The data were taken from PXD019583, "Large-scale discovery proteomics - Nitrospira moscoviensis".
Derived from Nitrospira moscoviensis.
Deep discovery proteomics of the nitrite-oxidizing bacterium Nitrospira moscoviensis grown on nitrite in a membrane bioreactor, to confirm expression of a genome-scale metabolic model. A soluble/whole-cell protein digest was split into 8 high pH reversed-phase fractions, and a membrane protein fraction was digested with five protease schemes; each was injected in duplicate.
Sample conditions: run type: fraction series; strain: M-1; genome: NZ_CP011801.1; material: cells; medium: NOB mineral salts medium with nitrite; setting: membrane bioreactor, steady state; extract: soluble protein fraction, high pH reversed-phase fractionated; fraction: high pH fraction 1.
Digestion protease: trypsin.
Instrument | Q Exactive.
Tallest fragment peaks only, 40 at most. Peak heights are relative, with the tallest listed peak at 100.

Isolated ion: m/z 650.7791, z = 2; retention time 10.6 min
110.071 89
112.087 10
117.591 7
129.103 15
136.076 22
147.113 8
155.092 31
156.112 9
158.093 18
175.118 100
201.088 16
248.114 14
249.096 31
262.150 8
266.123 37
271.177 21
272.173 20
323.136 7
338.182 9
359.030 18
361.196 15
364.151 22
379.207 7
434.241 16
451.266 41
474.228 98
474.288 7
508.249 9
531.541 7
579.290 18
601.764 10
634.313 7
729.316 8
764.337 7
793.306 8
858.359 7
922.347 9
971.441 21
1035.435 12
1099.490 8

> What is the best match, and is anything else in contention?
HQLEGM(ox)DPSDR
Estimated probability: 0.99

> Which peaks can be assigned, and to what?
{"110.071": "imm H", "112.087": "imm R-NH3", "158.093": "y1-NH3+", "175.118": "y1+", "248.114": "b2-H2O+", "249.096": "b2-NH3+", "266.123": "b2+", "361.196": "b3-H2O+", "379.207": "b3+", "474.228": "y4+", "508.249": "b4+", "729.316": "y7-CH4SO+", "793.306": "y7+", "858.359": "y8-CH4SO+", "922.347": "y8+", "971.441": "y9-CH4SO+", "1035.435": "y9+", "1099.490": "y10-CH4SO+"}

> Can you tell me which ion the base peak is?
m/z 175.118, ion y1+, the last residue (R), charge 1+.

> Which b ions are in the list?
b2, b3 and b4.

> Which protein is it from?
Uncharacterized protein (NITMOv2_0635, A0A0K2G7X3), residues 17 to 27.